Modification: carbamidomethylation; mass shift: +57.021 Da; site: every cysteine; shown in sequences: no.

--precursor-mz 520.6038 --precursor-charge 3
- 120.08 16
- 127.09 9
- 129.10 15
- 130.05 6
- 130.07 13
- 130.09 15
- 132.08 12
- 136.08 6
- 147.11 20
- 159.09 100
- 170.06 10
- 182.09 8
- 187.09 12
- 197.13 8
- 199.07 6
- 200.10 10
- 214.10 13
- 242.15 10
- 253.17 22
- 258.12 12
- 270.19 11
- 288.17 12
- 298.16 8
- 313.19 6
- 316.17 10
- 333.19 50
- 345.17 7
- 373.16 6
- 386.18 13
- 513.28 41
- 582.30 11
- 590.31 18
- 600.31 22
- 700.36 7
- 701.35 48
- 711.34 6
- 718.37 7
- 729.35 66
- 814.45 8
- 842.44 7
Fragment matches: y1 +K = 147.11 | y2 +W = 333.19 | y4 +AW = 590.31 | y5 +Q = 718.37 | b2 +LR = 270.19 | b4 +QD = 513.28 | b5 +S = 600.31 | b6 +E = 729.35 | b7 +L = 842.44 | y1-H2O = 129.10 | y1-NH3 = 130.09 | y2-NH3 = 316.17 | b2-NH3 = 253.17 | b2-NH3^2+ = 127.09 | b5-H2O = 582.30 | b6-H2O = 711.34 | a6 = 701.35 | a7 = 814.45 | internal QA = 200.10 | internal LQ = 242.15 | internal AW = 258.12 | internal LQA = 313.19 | internal WW-CO = 345.17 | internal WW = 373.16 | internal QAW = 386.18 | immonium W = 159.09
Candidates:
1) LRQDSELQAWWK	almost certain, 99%
Formula: C71H106N20O20; Bond coverage: 8 of 11

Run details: Digestion protease: trypsin. Note that fragmentation was by HCD.